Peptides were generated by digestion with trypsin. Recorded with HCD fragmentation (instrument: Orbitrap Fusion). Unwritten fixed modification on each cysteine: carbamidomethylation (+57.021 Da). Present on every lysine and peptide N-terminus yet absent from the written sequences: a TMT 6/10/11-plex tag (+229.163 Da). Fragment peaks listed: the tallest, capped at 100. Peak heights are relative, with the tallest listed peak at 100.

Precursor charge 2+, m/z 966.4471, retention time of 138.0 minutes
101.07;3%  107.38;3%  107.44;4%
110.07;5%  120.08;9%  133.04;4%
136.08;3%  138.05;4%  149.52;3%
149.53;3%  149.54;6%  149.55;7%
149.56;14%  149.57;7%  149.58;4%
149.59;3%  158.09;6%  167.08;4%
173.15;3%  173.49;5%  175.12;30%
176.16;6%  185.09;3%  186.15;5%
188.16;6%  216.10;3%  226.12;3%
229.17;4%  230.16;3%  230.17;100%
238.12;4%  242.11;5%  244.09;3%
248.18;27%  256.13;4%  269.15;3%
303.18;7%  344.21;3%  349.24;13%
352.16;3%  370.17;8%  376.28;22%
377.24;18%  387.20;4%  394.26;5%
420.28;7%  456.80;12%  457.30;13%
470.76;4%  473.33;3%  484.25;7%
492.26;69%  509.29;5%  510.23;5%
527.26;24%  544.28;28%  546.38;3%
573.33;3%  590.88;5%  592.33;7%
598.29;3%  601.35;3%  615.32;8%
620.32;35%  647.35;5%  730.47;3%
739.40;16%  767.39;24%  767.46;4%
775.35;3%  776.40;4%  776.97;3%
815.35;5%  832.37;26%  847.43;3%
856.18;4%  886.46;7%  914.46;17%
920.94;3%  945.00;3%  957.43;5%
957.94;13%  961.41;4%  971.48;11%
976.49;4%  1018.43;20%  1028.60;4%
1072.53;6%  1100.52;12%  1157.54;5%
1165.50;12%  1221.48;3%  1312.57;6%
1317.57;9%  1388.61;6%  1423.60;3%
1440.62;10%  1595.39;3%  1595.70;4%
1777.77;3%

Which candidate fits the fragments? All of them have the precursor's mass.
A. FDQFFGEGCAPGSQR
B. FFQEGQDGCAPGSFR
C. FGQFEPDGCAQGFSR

(A)

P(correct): 99%
Explained peaks: [(101.07, "immonium Q"), (120.08, "immonium F"), (133.04, "immonium C(cam)"), (158.09, "y1-NH3"), (175.12, "y1"), (216.10, "SQ internal"), (226.12, "APG internal"), (230.17, "intact tag"), (242.11, "PGS internal"), (244.09, "DQ internal"), (303.18, "y2"), (349.24, "a1"), (370.17, "PGSQ internal"), (377.24, "b1"), (492.26, "b2"), (527.26, "y5-NH3"), (544.28, "y5"), (592.33, "a3"), (598.29, "y6-NH3"), (615.32, "y6"), (620.32, "b3"), (739.40, "a4"), (767.39, "b4"), (775.35, "y7"), (815.35, "y8-NH3"), (832.37, "y8"), (886.46, "a5"), (914.46, "b5"), (957.43, "p-H2O 2+"), (957.94, "p-NH3 2+"), (961.41, "y9"), (971.48, "b6"), (1018.43, "y10"), (1072.53, "a7"), (1100.52, "b7"), (1157.54, "b8"), (1165.50, "y11"), (1312.57, "y12"), (1317.57, "b9"), (1388.61, "b10"), (1423.60, "y13-NH3"), (1440.62, "y13")]